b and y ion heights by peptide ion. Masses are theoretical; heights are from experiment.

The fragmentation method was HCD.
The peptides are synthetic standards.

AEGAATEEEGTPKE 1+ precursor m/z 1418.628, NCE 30
258.108 13 b3
276.155 28 y2
329.146 27 b4
373.208 100 y3
400.183 19 b5
474.256 22 y4
501.230 18 b6
531.277 46 y5
630.273 22 b7
660.320 49 y6
759.316 20 b8
789.362 52 y7
888.358 34 b9
918.405 34 y8
945.380 27 b10
1019.453 34 y9
1046.427 48 b11
1090.490 21 y10
1218.548 43 y12

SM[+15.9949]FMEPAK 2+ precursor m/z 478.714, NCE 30
147.113 25 y1
218.150 10 y2
235.075 48 b2
315.203 95 y3
361.681 1 y6 2+
382.143 13 b3
435.198 4 y7 2+
444.245 13 y4
513.184 1 b4
575.286 24 y5
642.226 2 b5
722.354 100 y6
869.390 1 y7

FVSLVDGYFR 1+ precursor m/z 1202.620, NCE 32
175.119 13 y1
247.144 5 b2
322.187 2 y2
334.176 8 b3
447.260 3 b4
485.251 2 y3
542.272 100 y4
546.329 1 b5
657.299 3 y5
661.356 1 b6
718.377 2 b7
756.367 1 y6
869.452 2 y7
881.440 1 b8
956.484 1 y8
1055.552 1 y9

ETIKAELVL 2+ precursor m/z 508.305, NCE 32
132.102 100 y1
231.170 32 y2
672.356 32 b6
785.440 70 b7
884.509 10 b8

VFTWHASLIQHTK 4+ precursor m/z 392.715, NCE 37
147.113 40 y1
247.144 11 b2
248.160 86 y2
313.685 3 y5 2+
385.219 100 y3
513.278 50 y4
517.791 32 y9 2+
626.362 45 y5
739.446 16 y6
826.478 31 y7
897.515 51 y8
1034.574 14 y9

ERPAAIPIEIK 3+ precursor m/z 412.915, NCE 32
147.113 9 y1
260.197 14 y2
263.143 2 b5 2+
286.151 8 b2
300.192 26 y5 2+
319.685 1 b6 2+
389.239 8 y3
454.241 10 b4
502.324 11 y4
525.278 100 b5
599.376 44 y5
638.362 12 b6

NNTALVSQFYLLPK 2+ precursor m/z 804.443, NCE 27
147.113 7 y1
229.093 73 b2
244.166 100 y2
330.141 31 b3
357.250 37 y3
401.178 38 b4
454.766 1 y7 2+
470.334 12 y4
514.262 31 b5
547.816 1 y9 2+
604.358 1 y10 2+
613.330 13 b6
633.397 12 y5
690.400 1 y12 2+
700.362 2 b7
747.422 1 y13 2+
780.465 13 y6
828.421 1 b8
908.524 12 y7
975.489 3 b9
995.556 83 y8
1094.625 62 y9
1138.553 3 b10
1207.708 48 y10
1251.637 4 b11
1278.746 33 y11
1364.721 3 b12
1379.793 17 y12

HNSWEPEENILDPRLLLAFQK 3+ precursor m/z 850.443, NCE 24
147.113 5 y1
252.109 18 b2
275.171 5 y2
339.141 3 b3
422.240 3 y3
543.345 100 y9 2+
654.263 13 b5
948.533 18 y16 2+
1013.054 4 y17 2+
1064.545 8 b18 2+
1085.683 8 y9
1106.094 4 y18 2+
1149.610 14 y19 2+
1206.632 10 y20 2+
1464.639 28 b12

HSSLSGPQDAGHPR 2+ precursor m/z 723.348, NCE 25
225.098 87 b2
272.172 54 y2
312.130 15 b3
425.214 24 b4
512.246 22 b5
537.289 62 y5
567.786 12 y11 2+
569.268 15 b6
654.818 53 y13 2+
877.427 33 y8
909.406 52 b9
934.449 53 y9
1021.481 56 y10
1134.565 32 y11
1174.524 32 b12
1221.597 100 y12
1308.629 37 y13

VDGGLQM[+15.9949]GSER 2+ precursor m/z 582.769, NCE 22
175.119 9 y1
215.103 24 b2
272.124 8 b3
304.162 6 y2
329.146 7 b4
362.158 8 y6 2+
391.194 5 y3
418.700 5 y7 2+
442.230 21 b5
447.211 6 y8 2+
448.215 31 y4
475.722 100 y9 2+
533.235 44 y10 2+
570.288 14 b6
595.250 46 y5
717.324 11 b7
723.309 64 y6
836.393 10 y7
893.415 9 y8
950.436 38 y9
990.420 6 b10
1065.463 16 y10

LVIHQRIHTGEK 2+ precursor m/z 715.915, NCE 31
147.113 12 y1
213.160 55 b2
276.155 5 y2
326.244 4 b3
333.177 38 y3
434.225 67 y4
463.303 18 b4
499.306 17 b8 2+
549.830 14 b9 2+
553.297 85 y9 2+
571.283 27 y5
578.341 16 b10 2+
591.361 7 b5
609.839 100 y10 2+
642.862 79 b11 2+
659.373 24 y11 2+
684.367 17 y6
747.462 27 b6
840.469 26 y7
860.547 28 b7
968.527 53 y8
997.605 51 b8
1098.653 8 b9
1105.586 54 y9
1155.675 4 b10
1218.670 24 y10
1284.717 6 b11

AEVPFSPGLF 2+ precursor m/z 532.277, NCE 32
166.086 100 y1
201.087 98 b2
279.170 18 y2
300.155 13 b3
433.245 65 y4
520.277 25 y5
631.309 5 b6
764.398 18 y7
785.383 12 b8

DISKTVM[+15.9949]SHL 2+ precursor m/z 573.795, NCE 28
132.102 7 y1
229.118 35 b2
269.161 21 y2
316.150 9 b3
356.193 12 y3
416.223 19 y7 2+
444.245 5 b4
459.739 100 y8 2+
503.228 13 y4
508.247 52 b9 2+
516.281 33 y9 2+
545.293 11 b5
602.297 17 y5
644.361 3 b6
703.344 56 y6
791.397 6 b7
831.439 14 y7
878.429 4 b8
918.471 43 y8
1015.488 1 b9

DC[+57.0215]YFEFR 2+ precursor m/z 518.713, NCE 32
175.119 13 y1
276.065 38 b2
322.187 34 y2
439.128 3 b3
451.230 21 y3
461.200 2 y6 2+
598.298 66 y4
761.362 100 y5
921.392 2 y6